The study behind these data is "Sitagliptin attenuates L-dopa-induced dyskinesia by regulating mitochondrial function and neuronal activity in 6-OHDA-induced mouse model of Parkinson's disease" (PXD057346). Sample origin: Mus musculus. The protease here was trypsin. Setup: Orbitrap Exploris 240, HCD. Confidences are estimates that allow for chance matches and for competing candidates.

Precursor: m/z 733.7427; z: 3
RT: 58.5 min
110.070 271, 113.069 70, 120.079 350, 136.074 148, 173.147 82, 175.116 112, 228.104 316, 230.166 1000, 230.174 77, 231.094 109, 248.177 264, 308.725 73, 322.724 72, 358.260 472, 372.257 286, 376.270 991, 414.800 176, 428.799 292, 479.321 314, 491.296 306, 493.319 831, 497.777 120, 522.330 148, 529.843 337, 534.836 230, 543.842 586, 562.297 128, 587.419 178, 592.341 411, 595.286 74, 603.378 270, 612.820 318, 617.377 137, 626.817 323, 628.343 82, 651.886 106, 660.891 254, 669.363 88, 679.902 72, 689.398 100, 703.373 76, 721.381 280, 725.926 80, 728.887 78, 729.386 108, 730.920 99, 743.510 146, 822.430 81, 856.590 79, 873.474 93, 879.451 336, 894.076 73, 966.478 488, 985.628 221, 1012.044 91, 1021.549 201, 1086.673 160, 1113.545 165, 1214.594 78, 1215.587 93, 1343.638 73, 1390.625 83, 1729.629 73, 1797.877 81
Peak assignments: 376.270 y1 | 491.296 y2 | 592.341 y3 | 721.381 y4 | 822.430 y5 | 879.451 y6 | 966.478 y7 | 1113.545 y8 | 1214.594 y9 | 1343.638 y10 | 587.419 b1 | 322.724 b2++ | 743.510 b3 | 372.257 b3++ | 856.590 b4 | 428.799 b4++ | 985.628 b5 | 493.319 b5++ | 1086.673 b6 | 543.842 b6++ | 617.377 b7++ | 660.891 b8++ | 689.398 b9++ | 358.260 y1-H2O | 703.373 y4-H2O | 534.836 b6-H2O++ | 651.886 b8-H2O++ | 730.920 b10-H2O++ | 231.094 int(ET) | 120.079 imm. F | 230.166 whole tag | 1215.587 y9 M+1
Proposed peptides:
1. [TMT6plex]-K[TMT6plex]GVLETFSGTETN[Deamidated]K[TMT6plex] [0.99]
Formula: C89[13C]12H166N19[15N]3O31 | Theoretical neutral mass: 2198.2403 Da | Precursor error: -15.5 ppm | Share of listed intensity explained: 65% | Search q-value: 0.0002 | Measured neutral mass: 2198.206 Da | Order not shown by the fragments: none